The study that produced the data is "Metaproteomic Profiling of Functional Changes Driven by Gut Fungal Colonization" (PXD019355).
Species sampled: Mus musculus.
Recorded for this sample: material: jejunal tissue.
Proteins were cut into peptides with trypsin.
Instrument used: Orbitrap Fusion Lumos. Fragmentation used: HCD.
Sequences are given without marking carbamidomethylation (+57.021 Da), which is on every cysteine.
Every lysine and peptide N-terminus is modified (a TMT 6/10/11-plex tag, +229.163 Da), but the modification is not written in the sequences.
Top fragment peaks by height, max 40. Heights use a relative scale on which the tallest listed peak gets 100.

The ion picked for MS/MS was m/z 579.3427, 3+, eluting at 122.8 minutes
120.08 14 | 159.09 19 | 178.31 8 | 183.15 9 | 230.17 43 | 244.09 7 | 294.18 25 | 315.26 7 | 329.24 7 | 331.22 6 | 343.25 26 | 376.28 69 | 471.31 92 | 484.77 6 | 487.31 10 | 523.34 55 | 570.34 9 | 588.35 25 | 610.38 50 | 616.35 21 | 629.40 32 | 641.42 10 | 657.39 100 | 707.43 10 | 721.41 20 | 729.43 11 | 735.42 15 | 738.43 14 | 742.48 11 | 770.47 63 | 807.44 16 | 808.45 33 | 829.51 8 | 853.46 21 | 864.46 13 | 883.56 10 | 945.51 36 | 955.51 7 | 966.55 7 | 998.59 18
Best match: LQWLLDQSFK
Chance of being right: 0.99
PTMs: only the fixed ones | Chemical formula: C77[13C]8H132N16[15N]2O20 | Precursor mass error: -0.7 ppm | Bonds covered: 9 of 9 | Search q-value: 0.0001 | Protein's organism: Mus musculus | Order not shown by the fragments: none
Labelled peaks:
120.08 immonium F
159.09 immonium W
230.17 tag ion
244.09 internal DQ
315.26 a1
343.25 b1
376.28 y1
471.31 b2
523.34 y2
610.38 y3
629.40 a3
657.39 b3
721.41 y4-NH3
738.43 y4
742.48 a4
770.47 b4
853.46 y5
883.56 b5
966.55 y6
998.59 b6